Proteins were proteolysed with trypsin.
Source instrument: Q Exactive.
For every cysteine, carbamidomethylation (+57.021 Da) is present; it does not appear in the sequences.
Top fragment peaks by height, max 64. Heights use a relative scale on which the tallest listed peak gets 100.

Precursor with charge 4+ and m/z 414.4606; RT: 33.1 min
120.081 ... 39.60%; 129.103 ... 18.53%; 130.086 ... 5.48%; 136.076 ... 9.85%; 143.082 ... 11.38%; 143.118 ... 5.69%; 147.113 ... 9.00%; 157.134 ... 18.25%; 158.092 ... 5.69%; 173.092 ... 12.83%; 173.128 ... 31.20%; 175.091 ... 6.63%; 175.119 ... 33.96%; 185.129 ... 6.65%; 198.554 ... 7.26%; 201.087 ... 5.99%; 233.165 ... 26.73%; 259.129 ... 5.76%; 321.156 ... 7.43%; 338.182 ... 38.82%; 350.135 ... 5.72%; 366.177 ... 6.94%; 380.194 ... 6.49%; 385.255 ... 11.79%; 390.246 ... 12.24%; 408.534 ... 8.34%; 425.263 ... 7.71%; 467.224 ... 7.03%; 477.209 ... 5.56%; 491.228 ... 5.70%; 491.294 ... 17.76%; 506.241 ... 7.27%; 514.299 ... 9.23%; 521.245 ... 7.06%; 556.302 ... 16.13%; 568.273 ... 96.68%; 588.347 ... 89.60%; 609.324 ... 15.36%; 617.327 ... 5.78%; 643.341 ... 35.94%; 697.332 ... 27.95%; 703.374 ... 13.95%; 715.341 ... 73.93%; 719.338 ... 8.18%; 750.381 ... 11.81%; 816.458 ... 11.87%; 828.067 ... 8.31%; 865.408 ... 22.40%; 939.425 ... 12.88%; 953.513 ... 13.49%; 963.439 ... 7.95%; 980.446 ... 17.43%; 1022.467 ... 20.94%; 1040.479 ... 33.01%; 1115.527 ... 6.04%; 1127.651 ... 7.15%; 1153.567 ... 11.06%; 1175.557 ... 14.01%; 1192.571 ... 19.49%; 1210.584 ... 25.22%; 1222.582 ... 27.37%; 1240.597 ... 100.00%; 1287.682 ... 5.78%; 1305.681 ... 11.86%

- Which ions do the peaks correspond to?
    588.347 y5
  175.119 y1
  491.294 y4
  703.374 y6
  953.513 y8
  390.246 y3
  816.458 y7
  1305.681 y11-H2O
  175.091 a2
  158.092 y1-NH3

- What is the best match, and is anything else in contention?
  MAEQLEHLDPTSKR [99%]

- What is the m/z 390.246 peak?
  The signal at m/z 390.246 is annotated y3: the last 3 residues (SKR), charge 1+.

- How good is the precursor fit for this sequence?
  A theoretical m/z of 414.4609 puts the error at -0.7 ppm.

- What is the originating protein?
  Nicotinate phosphoribosyltransferase (pncB, A0A0B7H075, Treponema phagedenis), residues 432 to 445.

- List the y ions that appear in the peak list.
  y1, y3, y4, y5, y6, y7 and y8.